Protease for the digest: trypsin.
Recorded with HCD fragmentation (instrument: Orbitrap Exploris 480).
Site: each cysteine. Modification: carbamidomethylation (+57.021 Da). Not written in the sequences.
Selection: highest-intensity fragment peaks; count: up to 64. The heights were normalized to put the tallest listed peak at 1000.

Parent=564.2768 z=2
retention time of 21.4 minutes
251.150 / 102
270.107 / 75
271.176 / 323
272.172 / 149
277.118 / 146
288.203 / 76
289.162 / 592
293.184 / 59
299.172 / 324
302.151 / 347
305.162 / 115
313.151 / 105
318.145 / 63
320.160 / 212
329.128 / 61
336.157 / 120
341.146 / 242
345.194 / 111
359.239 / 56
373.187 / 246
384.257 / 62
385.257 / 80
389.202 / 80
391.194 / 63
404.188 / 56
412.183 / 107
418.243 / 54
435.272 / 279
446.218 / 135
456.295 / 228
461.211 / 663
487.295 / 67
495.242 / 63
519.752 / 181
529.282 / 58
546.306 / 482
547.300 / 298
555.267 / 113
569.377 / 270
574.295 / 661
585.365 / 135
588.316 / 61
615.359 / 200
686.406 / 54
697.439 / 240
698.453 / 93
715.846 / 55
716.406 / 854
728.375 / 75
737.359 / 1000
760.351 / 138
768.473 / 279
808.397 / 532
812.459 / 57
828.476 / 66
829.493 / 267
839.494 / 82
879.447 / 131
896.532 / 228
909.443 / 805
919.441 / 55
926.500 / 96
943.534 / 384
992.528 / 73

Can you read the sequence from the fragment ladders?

The precursor sits at m/z 564.2768 with charge 2+, so the neutral mass is 1126.539 Da.

Series: y; read from: C-terminus; start: water plus a proton (19.018):
y2 289.162: +270.144 = a gap that could be N + R
y3 404.188: +115.026 = D
y4 461.211: +57.023 = G
y5 574.295: +113.084 = L/I
y6 737.359: +163.064 = Y
y7 808.397: +71.038 = A
y8 909.443: +101.046 = T
Spacing between the final y ion and MH+: 218.10 = a gap that could be A + F

b series (read from the N-terminus; start 1.007, a proton):
b 320.160: +319.153 = a gap that could be R + Y
b 391.194: +71.034 = A

Partial sequence: [gap 218.10]TAYLGD[gap 270.144]. I and L are not distinguished.

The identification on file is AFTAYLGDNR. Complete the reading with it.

Gap 218.10 -> AF (218.106)
Gap 270.144 -> NR (270.144)
Total: 1126.541 Da calculated, 1126.539 Da from the precursor.

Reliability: 99%
Ions assigned: 289.162 (y(2)+), 302.151 (b(3)-H2O+), 318.145 (int. TAY-H2O), 320.160 (b(3)+), 336.157 (int. TAY), 373.187 (b(4)-H2O+), 391.194 (b(4)+), 404.188 (y(3)+), 446.218 (y(8)-H2O++), 461.211 (y(4)+), 519.752 (y(9)-H2O++), 555.267 (precursor-H2O++), 574.295 (y(5)+), 737.359 (y(6)+), 808.397 (y(7)+), 909.443 (y(8)+)
Apparently also in the isolation window: ALNITQQIAR (2+, m/z 564.33): 299.172 (b(3)+), 359.239 (y(3)+), 615.359 (y(5)+), 716.406 (y(6)+), 829.493 (y(7)+), 943.534 (y(8)+)